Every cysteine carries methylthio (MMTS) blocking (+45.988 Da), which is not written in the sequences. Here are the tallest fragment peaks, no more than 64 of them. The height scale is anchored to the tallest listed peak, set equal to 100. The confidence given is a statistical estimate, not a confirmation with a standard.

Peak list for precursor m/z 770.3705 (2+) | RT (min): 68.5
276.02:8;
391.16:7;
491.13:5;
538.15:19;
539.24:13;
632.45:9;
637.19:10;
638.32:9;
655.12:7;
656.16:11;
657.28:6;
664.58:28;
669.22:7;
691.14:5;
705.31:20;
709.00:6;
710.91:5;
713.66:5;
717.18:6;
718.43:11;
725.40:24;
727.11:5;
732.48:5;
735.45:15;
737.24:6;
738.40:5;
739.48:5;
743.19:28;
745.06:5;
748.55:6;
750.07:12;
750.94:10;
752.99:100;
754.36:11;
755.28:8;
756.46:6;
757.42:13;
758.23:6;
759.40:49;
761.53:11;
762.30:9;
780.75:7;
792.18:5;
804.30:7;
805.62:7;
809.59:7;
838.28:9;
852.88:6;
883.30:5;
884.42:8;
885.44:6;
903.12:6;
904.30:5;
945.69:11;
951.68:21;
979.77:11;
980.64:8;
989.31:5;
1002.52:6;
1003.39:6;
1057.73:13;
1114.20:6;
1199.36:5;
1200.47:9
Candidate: VIQCADNLVFDTR [99%]
Modifications: only the fixed ones
Explained intensity: 16%
Backbone bonds with an ion: 7 of 12
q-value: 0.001
Source protein: Chitin-binding type-2 domain-containing protein (C39D10.7, Q18529)
Location: 365-377
Species: Caenorhabditis elegans
Measured neutral mass: 1538.726 Da
Order taken from the database: V1-I2, C4-N7, T12-R13
Explained peaks:
* 664.58 = y11^2+
* 538.15 = y4
* 750.07 = y6
* 761.53 = precursor-18^2+
* 637.19 = y5
* 276.02 = y2
* 391.16 = y3
* 1002.52 = b9
* 903.12 = b8
* 1199.36 = y10

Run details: Species listed for the study: Caenorhabditis elegans and Homo sapiens. Enzyme: trypsin. Fragmentation | CID. MS2 resolution: low (0.5 m/z tolerance).